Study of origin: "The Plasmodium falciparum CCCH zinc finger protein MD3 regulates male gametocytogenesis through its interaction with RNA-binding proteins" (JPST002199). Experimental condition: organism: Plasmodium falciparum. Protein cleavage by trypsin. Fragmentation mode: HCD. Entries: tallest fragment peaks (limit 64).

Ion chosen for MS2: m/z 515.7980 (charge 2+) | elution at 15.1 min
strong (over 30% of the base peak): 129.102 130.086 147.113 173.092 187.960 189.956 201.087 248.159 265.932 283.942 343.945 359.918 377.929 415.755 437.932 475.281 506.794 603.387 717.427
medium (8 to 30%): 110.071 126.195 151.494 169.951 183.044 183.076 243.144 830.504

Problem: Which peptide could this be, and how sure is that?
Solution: EALNKNITK
Match probability: 0.99
Other candidates: none close

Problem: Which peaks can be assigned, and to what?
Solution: 147.113 = y1, 248.159 = y2, 475.281 = y4, 603.387 = y5, 717.427 = y6, 830.504 = y7, 415.755 = y7 2+, 201.087 = b2, 129.102 = y1-H2O, 130.086 = y1-NH3, 183.076 = b2-H2O, 173.092 = a2, 506.794 = parent-H2O 2+, 243.144 = internal-NK